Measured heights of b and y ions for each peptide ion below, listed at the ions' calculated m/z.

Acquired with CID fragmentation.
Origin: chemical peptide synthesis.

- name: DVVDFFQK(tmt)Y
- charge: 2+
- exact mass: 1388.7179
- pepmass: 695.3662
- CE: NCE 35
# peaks
215.103 [1] <b2> / 314.171 [3] <b3> / 429.198 [3] <b4> / 481.271 [1] <y5 2+> / 538.784 [3] <y6 2+> / 539.339 [17] <y2> /
576.266 [10] <b5> / 588.319 [8] <y7 2+> / 604.829 [100] <b8 2+> / 637.853 [3] <y8 2+> / 667.398 [40] <y3> / 723.335 [10] <b6> /
814.466 [17] <y4> / 851.393 [6] <b7> / 961.534 [5] <y5> / 1076.561 [9] <y6>

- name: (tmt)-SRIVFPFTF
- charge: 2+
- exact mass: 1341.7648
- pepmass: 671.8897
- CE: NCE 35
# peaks
267.134 [8] <y2> / 317.202 [1] <b1> / 343.232 [4] <b4 2+> / 414.202 [2] <y3> / 416.766 [7] <b5 2+> / 465.292 [21] <b6 2+> /
473.303 [5] <b2> / 511.255 [21] <y4> / 513.792 [3] <y8 2+> / 538.826 [31] <b7 2+> / 586.387 [6] <b3> / 589.350 [100] <b8 2+> /
658.324 [10] <y5> / 685.456 [11] <b4> / 832.524 [36] <b5> / 929.577 [1] <b6> / 1026.577 [1] <y8> / 1076.645 [18] <b7> /
1177.693 [4] <b8>

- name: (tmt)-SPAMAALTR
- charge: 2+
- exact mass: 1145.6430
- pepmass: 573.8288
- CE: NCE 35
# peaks
175.119 [8] <y1> / 230.648 [28] <y4 2+> / 276.167 [2] <y2> / 317.202 [36] <b1> / 389.251 [2] <y3> / 415.731 [2] <y8 2+> /
460.288 [3] <y4> / 485.292 [6] <b3> / 531.325 [6] <y5> / 616.333 [15] <b4> / 662.365 [5] <y6> / 687.370 [19] <b5> /
733.403 [4] <y7> / 758.407 [39] <b6> / 830.455 [100] <y8> / 871.491 [24] <b7> / 972.539 [15] <b8>

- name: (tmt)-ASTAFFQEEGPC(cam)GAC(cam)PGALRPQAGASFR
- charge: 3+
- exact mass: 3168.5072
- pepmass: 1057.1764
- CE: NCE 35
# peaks
301.207 [2] <b1> / 388.239 [5] <b2> / 409.219 [2] <y3> / 480.257 [1] <y4> / 489.287 [10] <b3> / 495.267 [3] <y9 2+> /
537.278 [3] <y5> / 551.809 [1] <y10 2+> / 560.324 [19] <b4> / 587.328 [2] <y11 2+> / 608.315 [3] <y6> / 615.839 [1] <y12 2+> /
664.365 [15] <y13 2+> / 707.393 [27] <b5> / 736.374 [1] <y7> / 744.380 [7] <y14 2+> / 779.899 [5] <y15 2+> / 808.410 [11] <y16 2+> /
833.426 [40] <y8> / 854.461 [20] <b6> / 888.425 [2] <y17 2+> / 936.951 [19] <y18 2+> / 965.462 [100] <y19 2+> / 982.520 [21] <b7> /
989.528 [3] <y9> / 1029.983 [35] <y20 2+> / 1094.505 [16] <y21 2+> / 1111.562 [30] <b8> / 1158.534 [8] <y22 2+> / 1169.051 [17] <b20 2+> /
1173.649 [1] <y11> / 1217.578 [1] <b21 2+> / 1232.068 [19] <y23 2+> / 1240.605 [52] <b9> / 1281.607 [8] <b22 2+> / 1297.626 [23] <b10> /
1305.602 [37] <y24 2+> / 1317.125 [5] <b23 2+> / 1327.723 [3] <y13> / 1341.121 [27] <y25 2+> / 1345.636 [5] <b24 2+> / 1381.155 [2] <b25 2+> /
1391.645 [26] <y26 2+> / 1394.679 [2] <b11> / 1424.671 [9] <b26 2+> / 1435.161 [57] <y27 2+> / 1487.754 [1] <y14> / 1498.205 [21] <b27 2+> /
1554.710 [4] <b12> / 1611.731 [3] <b13> / 1682.768 [8] <b14> / 1842.799 [5] <b15> / 1929.917 [2] <y19>

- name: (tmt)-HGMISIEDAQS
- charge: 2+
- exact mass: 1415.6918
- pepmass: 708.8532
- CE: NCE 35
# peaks
234.108 [2] <y2> / 367.229 [3] <b1> / 378.207 [2] <b5 2+> / 499.271 [11] <b7 2+> / 549.215 [2] <y5> / 555.291 [5] <b3> /
556.784 [63] <b8 2+> / 592.303 [54] <b9 2+> / 656.332 [100] <b10 2+> / 662.299 [2] <y6> / 668.375 [15] <b4> / 749.331 [2] <y7> /
755.407 [5] <b5> / 868.491 [16] <b6> / 997.534 [14] <b7> / 1050.477 [1] <y10> / 1112.561 [10] <b8> / 1183.598 [19] <b9>

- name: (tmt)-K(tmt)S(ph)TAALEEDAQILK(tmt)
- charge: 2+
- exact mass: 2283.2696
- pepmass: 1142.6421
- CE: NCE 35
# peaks
376.276 [20] <y1> / 489.360 [23] <y2> / 587.428 [19] <b1> / 602.444 [13] <y3> / 684.862 [2] <b8 2+> / 715.409 [2] <y11 2+> /
730.502 [5] <y4> / 742.376 [4] <b9 2+> / 765.932 [2] <y12 2+> / 777.894 [1] <b10 2+> / 801.540 [100] <y5> / 841.924 [5] <b11 2+> /
849.432 [12] <y13 2+> / 855.474 [2] <b3> / 898.466 [15] <b12 2+> / 916.567 [17] <y6> / 926.511 [6] <b4> / 955.008 [16] <b13 2+> /
997.548 [13] <b5> / 1045.609 [62] <y7> / 1110.632 [32] <b6> / 1174.652 [20] <y8> / 1239.675 [13] <b7> / 1287.736 [18] <y9> /
1358.773 [13] <y10> / 1368.718 [7] <b8> / 1429.810 [10] <y11> / 1483.745 [36] <b9> / 1530.858 [16] <y12> / 1554.782 [2] <b10> /
1682.840 [4] <b11> / 1697.856 [14] <y13> / 1795.924 [7] <b12> / 1909.008 [7] <b13>